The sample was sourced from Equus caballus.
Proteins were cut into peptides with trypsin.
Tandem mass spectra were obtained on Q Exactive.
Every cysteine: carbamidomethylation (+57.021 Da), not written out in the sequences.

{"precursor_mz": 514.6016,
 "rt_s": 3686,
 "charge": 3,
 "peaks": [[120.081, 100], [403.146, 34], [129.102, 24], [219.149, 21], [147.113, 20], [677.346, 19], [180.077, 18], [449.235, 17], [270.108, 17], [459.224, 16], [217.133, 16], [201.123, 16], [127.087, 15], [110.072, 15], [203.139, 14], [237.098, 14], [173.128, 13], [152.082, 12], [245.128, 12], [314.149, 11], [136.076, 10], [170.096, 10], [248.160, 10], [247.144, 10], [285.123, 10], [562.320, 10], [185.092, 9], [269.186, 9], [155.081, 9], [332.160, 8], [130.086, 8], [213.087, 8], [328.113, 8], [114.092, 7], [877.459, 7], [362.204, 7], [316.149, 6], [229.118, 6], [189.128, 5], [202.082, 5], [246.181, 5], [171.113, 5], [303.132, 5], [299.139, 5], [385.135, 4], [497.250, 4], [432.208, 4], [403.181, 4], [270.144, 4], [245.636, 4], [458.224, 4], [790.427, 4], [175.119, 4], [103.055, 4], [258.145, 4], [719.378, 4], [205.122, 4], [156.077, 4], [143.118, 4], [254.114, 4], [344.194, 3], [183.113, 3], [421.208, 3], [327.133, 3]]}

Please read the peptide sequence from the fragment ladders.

At charge 3+, a precursor m/z of 514.6016 gives a neutral mass of 1540.783 Da.

Series: y; read from: C-terminus; start: water plus a proton (19.018):
y1 147.113: +128.095 = K
y2 248.160: +101.047 = T
y3 362.204: +114.044 = N
y4 449.235: +87.031 = S
y5 562.320: +113.085 = L/I
y6 677.346: +115.026 = D
y7 790.427: +113.081 = L/I
y8 877.459: +87.032 = S
How far from the last y ion to MH+? 664.33 = a gap, not read here

For the b series, read from the N-terminus and start from a proton (1.007):
b2 247.144: +246.137 = a mass that would fit F + V
b4 421.208: +174.064 = maybe S + S

From b 421.208, y 877.459 and the neutral mass: 244.13 = a mass that would fit F + P, or L/I + M

Sequence with mass gaps: [246.137][174.064][244.13]SLDLSNTK. L is written for L/I.

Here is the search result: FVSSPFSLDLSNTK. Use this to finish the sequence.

FV accounts for the 246.137 gap (calc. 246.137).
SS accounts for the 174.064 gap (calc. 174.064).
PF accounts for the 244.13 gap (calc. 244.121).
Total: 1540.777 Da calculated, 1540.783 Da from the precursor.

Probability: 99%
Marked peaks: 147.113 y1 +K, 248.160 y2 +T, 362.204 y3 +N, 449.235 y4 +S, 562.320 y5 +L, 677.346 y6 +D, 790.427 y7 +L, 877.459 y8 +S, 247.144 b2 +FV, 421.208 b4 +SS, 129.102 y1-H2O, 130.086 y1-NH3, 344.194 y3-H2O, 432.208 y4-NH3, 219.149 a2, 303.132 internal SNT, 314.149 internal SPF-H2O, 316.149 internal SLD, 332.160 internal SPF, 120.081 immonium F